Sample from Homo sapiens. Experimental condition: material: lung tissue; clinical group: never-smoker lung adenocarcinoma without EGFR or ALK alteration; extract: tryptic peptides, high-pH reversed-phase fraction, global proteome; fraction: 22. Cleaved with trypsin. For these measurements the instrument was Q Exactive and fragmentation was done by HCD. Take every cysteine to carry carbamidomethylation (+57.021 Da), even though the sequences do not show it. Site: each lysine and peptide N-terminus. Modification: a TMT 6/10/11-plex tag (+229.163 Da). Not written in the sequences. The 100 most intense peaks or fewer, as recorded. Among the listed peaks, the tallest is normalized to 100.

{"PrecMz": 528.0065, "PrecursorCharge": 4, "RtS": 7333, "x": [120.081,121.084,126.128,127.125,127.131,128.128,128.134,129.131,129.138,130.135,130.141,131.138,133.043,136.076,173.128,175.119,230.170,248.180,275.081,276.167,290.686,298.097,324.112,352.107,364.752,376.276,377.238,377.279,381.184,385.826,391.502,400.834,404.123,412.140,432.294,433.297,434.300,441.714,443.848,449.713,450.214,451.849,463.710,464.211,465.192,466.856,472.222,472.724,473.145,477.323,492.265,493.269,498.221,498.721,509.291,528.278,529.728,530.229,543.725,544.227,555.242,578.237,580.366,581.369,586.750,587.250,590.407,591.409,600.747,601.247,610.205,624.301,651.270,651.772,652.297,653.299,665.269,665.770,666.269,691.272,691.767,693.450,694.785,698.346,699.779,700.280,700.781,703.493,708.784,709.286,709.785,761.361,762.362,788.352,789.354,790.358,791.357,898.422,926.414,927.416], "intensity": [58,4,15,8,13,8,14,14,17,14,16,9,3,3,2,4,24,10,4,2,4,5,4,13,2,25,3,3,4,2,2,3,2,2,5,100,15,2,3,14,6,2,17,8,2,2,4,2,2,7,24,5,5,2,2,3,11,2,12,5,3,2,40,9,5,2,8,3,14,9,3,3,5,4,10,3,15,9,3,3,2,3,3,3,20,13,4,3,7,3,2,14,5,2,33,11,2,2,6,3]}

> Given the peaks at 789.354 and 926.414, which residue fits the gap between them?
The separation is 137.060, consistent with histidine (H) at residue mass 137.059.

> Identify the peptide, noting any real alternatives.
  FDCHHCNESLFGK, 99%

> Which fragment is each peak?
433.297 -> y(2), 120.081 -> immonium F, 580.366 -> y(3), 789.354 -> b(4), 376.276 -> y(1), 492.265 -> b(2), 230.170 -> whole tag, 699.779 -> b(9)-H2O^2+, 129.138 -> reporter, 463.710 -> b(5)^2+, 130.141 -> reporter, 434.300 -> y(2) isotope, 126.128 -> reporter, 665.269 -> b(8)^2+, 600.747 -> b(7)^2+, 129.131 -> reporter, 130.135 -> reporter, 761.361 -> a(4), 128.134 -> reporter, 700.280 -> b(9)-H2O^2+ isotope, 127.131 -> reporter, 543.725 -> b(6)^2+, 790.358 -> b(4) isotope, 652.297 -> b(3), 131.138 -> reporter, 581.369 -> y(3) isotope, 601.247 -> b(7)^2+ isotope, 665.770 -> b(8)^2+ isotope, 128.128 -> reporter, 464.211 -> b(5)^2+ isotope, 127.125 -> reporter, 708.784 -> b(9)^2+, 926.414 -> b(5), 762.362 -> a(4) isotope, 298.097 -> internal CH, 544.227 -> b(6)^2+ isotope, 493.269 -> b(2) isotope, 700.781 -> b(9)-H2O^2+ 2nd isotope, 121.084 -> immonium F isotope, 275.081 -> internal CN, 290.686 -> y(3)^2+, 400.834 -> b(7)^3+, 624.301 -> a(3), 709.286 -> b(9)^2+ isotope, 133.043 -> immonium C(cam), 927.416 -> b(5) isotope, 693.450 -> y(4), 377.279 -> y(1) isotope, 377.238 -> b(1), 443.848 -> b(8)^3+, 666.269 -> b(8)^2+ 2nd isotope, 653.299 -> b(3) isotope, 791.357 -> b(4) 2nd isotope, 898.422 -> a(5), 412.140 -> internal HCN, 404.123 -> internal CNE, 709.785 -> b(9)^2+ 2nd isotope

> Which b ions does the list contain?
b1, b2, b3, b4, b5, b6, b7, b8 and b9.